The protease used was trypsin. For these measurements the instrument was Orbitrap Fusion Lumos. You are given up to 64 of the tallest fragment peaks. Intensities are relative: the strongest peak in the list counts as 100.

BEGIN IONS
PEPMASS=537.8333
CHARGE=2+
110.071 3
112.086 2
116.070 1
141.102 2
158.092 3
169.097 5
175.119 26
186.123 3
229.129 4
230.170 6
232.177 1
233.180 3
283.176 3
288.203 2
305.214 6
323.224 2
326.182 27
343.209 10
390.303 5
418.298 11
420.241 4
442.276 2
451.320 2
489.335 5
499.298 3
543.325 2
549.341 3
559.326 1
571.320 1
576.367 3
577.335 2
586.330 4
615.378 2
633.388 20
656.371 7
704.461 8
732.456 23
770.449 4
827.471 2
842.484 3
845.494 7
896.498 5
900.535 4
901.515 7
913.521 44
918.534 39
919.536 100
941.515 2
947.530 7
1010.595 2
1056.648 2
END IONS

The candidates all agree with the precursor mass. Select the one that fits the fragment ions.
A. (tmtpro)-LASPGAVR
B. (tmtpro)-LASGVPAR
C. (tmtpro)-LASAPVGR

Selected: B, (tmtpro)-LASGVPAR. Matched ions (b and y): 7 for A, 10 for B and 7 for C.

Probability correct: 99%
Peak annotations: 112.086 = imm R-NH3, 158.092 = y1-NH3, 175.119 = y1, 229.129 = y2-NH3, 305.214 = tag ion, 326.182 = y3-NH3, 343.209 = y3, 390.303 = a1, 418.298 = b1, 442.276 = y4, 489.335 = b2, 499.298 = y5, 576.367 = b3, 586.330 = y6, 615.378 = b4-H2O, 633.388 = b4, 704.461 = a5, 732.456 = b5